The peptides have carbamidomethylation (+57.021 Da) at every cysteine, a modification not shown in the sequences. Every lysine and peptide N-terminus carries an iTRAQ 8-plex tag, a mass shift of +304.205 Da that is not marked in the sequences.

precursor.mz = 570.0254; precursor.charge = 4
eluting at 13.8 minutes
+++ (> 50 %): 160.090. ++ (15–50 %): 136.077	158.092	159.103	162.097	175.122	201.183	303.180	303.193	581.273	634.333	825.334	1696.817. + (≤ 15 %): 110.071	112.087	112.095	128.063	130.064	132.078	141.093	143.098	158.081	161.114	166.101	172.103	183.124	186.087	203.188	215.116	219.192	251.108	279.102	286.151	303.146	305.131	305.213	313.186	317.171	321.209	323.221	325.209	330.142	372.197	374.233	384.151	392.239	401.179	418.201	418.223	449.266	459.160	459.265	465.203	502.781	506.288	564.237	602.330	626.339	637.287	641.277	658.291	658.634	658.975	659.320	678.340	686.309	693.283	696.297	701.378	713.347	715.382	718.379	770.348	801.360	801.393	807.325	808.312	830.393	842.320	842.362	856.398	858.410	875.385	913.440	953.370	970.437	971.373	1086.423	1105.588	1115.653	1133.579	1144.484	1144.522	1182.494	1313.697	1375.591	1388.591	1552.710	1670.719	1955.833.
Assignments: 112.087 (imm R-NH3) | 136.077 (imm Y) | 158.092 (y(1)-NH3) | 175.122 (y(1)) | 215.116 (y(2)-NH3) | 286.151 (y(3)-NH3) | 303.180 (y(3)) | 305.213 (intact tag) | 392.239 (b(1)) | 401.179 (y(4)-NH3) | 418.201 (y(4)) | 449.266 (b(2)) | 502.781 (b(7)^2) | 506.288 (b(3)) | 564.237 (y(5)-NH3) | 581.273 (y(5)) | 637.287 (y(10)^2) | 658.975 (b(14)^3) | 696.297 (y(6)) | 718.379 (b(10)-NH3^2) | 807.325 (y(7)-H2O) | 808.312 (y(7)-NH3) | 825.334 (y(7)) | 1105.588 (a(8)) | 1133.579 (b(8)) | 1144.484 (y(9)) | 1388.591 (y(11)) | 1696.817 (b(12))
First choice: SGGQVRDEYREDYDAGR [secure]
Modifications: only the fixed ones
Chemical formula: C87[13C]7H145N30[15N]O35
Calculated mass: 2276.0725 Da
Precursor error: +0.0 ppm
Bonds covered: 12 of 16
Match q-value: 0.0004
Source protein: Nuclear cap-binding protein subunit 2 (Ncbp2, Q9CQ49)
Organism: Mus musculus
Order not fixed by the main ion series: Q4-R6, Y9-R10, A15-G16

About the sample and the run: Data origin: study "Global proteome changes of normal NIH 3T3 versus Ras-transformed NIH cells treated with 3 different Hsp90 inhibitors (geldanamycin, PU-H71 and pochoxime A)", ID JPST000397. Biological source: Mus musculus. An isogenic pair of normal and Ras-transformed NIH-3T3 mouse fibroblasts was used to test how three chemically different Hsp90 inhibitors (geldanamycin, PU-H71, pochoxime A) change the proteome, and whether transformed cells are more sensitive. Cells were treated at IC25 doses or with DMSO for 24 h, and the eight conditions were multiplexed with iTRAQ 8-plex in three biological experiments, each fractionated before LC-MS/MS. The sample: material: cultured fibroblast cells; time: 24 h treatment; medium: DMEM with 10% fetal bovine serum; mixed in run: normal NIH-3T3 and Ras-transformed NIH-3T3 cells treated with vehicle (DMSO), geldanamycin, PU-H71 or pochoxime A. The protease used was trypsin. What were the spectra measured on? TripleTOF 5600.